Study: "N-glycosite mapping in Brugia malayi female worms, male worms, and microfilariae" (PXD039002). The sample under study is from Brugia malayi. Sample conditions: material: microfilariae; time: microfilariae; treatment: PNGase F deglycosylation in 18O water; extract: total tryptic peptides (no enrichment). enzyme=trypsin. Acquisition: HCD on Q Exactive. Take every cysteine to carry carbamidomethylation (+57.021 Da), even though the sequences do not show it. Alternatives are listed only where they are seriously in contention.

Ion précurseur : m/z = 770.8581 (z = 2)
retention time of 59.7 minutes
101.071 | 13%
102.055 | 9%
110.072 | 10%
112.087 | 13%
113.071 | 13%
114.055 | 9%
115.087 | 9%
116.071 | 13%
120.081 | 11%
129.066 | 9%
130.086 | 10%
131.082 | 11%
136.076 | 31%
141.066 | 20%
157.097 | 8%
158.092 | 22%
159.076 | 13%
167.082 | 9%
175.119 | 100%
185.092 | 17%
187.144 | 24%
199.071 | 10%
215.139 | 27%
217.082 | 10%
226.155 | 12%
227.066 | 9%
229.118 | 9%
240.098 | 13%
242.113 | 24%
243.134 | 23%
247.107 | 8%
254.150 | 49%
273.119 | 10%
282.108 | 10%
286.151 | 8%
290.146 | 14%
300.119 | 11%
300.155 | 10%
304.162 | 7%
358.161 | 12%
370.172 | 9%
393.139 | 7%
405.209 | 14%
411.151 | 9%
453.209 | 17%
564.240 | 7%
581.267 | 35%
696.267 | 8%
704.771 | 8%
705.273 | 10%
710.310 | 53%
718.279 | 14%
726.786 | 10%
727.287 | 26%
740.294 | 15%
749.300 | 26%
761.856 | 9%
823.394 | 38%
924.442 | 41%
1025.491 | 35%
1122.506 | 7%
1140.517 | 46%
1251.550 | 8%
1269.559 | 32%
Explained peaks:
175.119 → y1+
710.310 → y5+
254.150 → b3-H2O+
1140.517 → y9+
924.442 → y7+
823.394 → y6+
581.267 → y4+
1025.491 → y8+
1269.559 → y10+
136.076 → Y immonium
215.139 → int. TI
187.144 → int. TI-CO
243.134 → int. IE
158.092 → y1-NH3+
141.066 → b2-H2O+
453.209 → y3+
290.146 → y2+
159.076 → b2+
101.071 → Q immonium
112.087 → R-NH3 immonium
358.161 → int. IED
131.082 → a2+
273.119 → y2-NH3+
199.071 → int. DT-H2O
217.082 → int. DT
102.055 → E immonium
761.856 → parent-H2O++
1122.506 → y9-H2O+
564.240 → y4-NH3+
Best candidate: GTIEDTTLEQYDR, 0.99
Modifications: none; Elemental formula: C64H101N17O27; Calculated monoisotopic mass: 1539.7053 Da; Share of listed intensity explained: 64%; Bond coverage: 11 of 12; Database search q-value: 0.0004; Protein: Bm5221 (Bm5221, A0A0H5S023); Observed mass: 1539.702 Da